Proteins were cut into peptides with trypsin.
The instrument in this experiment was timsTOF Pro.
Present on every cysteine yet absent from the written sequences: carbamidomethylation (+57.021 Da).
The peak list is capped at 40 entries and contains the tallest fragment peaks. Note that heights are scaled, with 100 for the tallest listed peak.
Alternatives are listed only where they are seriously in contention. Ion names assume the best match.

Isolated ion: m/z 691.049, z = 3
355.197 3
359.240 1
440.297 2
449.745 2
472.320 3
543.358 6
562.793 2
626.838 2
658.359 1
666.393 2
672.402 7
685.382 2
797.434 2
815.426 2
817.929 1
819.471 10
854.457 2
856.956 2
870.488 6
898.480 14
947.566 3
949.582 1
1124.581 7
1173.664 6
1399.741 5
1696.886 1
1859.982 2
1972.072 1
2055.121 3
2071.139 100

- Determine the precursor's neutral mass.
  Taking the proton mass 1.00728 off the m/z and then multiplying by 3 gives 2070.125 Da.

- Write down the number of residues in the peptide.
  Residue count: 18.

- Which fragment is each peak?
  y3 359.24
y4 472.32
y5 543.36
y6 672.40
y7 819.47
y8 947.57
y10 1173.66
y17 1972.07
b4 440.30
b6 666.39
b7 797.43
b8 898.48
b8^2+ 449.75
b10 1124.58
b10^2+ 562.79
b11^2+ 626.84
b12 1399.74
b15^2+ 856.96
a8 870.49
parent-NH3^3+ 685.38
parent 2071.14
int. PEK 355.20

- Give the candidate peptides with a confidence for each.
  VLARPEMTPEKFEAILAR (0.99)